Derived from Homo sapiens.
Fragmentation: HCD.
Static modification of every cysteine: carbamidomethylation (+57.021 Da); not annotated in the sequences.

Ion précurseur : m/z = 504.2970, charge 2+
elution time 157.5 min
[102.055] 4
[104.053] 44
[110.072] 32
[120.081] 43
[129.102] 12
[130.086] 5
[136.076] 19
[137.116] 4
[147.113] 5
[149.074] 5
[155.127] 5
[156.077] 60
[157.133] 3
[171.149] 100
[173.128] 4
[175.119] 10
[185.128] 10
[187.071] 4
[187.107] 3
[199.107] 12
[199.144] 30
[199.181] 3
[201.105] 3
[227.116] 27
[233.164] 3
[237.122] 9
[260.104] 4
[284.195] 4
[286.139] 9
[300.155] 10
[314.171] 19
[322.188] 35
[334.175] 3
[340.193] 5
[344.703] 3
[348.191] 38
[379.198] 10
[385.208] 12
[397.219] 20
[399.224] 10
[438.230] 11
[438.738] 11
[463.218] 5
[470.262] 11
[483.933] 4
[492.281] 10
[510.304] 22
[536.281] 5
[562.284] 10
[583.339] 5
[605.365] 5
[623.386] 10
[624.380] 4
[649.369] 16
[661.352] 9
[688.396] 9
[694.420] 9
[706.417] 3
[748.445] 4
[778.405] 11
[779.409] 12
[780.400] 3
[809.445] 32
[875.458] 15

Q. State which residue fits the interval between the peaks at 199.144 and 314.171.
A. The gap comes to 115.027. The residue that fits is aspartate (D), residue mass 115.027.

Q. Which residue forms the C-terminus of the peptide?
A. H, histidine.

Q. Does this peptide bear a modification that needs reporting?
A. Negative.

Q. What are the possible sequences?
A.
* VVDAILGLAH [0.99]

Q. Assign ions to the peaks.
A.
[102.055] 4 ?
[104.053] 44 ?
[110.072] 32 immonium H
[120.081] 43 ?
[129.102] 12 ?
[130.086] 5 ?
[136.076] 19 ?
[137.116] 4 ?
[147.113] 5 ?
[149.074] 5 ?
[155.127] 5 ?
[156.077] 60 y(1)
[157.133] 3 int AI-CO
[171.149] 100 a(2)
[173.128] 4 ?
[175.119] 10 ?
[185.128] 10 int AI
[187.071] 4 int DA
[187.107] 3 ?
[199.107] 12 ?
[199.144] 30 b(2)
[199.181] 3 ?
[201.105] 3 ?
[227.116] 27 y(2)
[233.164] 3 ?
[237.122] 9 ?
[260.104] 4 ?
[284.195] 4 int ILG
[286.139] 9 int VDA
[300.155] 10 int DAI
[314.171] 19 b(3)
[322.188] 35 y(3)-H2O
[334.175] 3 ?
[340.193] 5 y(3)
[344.703] 3 ?
[348.191] 38 ?
[379.198] 10 ?
[385.208] 12 b(4)
[397.219] 20 y(4)
[399.224] 10 int VDAI
[438.230] 11 ?
[438.738] 11 ?
[463.218] 5 ?
[470.262] 11 ?
[483.933] 4 ?
[492.281] 10 ?
[510.304] 22 y(5)
[536.281] 5 ?
[562.284] 10 ?
[583.339] 5 ?
[605.365] 5 ?
[623.386] 10 y(6)
[624.380] 4 ?
[649.369] 16 ?
[661.352] 9 ?
[688.396] 9 ?
[694.420] 9 y(7)
[706.417] 3 ?
[748.445] 4 ?
[778.405] 11 ?
[779.409] 12 ?
[780.400] 3 ?
[809.445] 32 y(8)
[875.458] 15 ?

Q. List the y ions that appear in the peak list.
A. y1, y2, y3, y4, y5, y6, y7 and y8.

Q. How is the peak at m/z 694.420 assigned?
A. The signal at m/z 694.420 is annotated y(7): the last 7 residues (AILGLAH), charge 1+.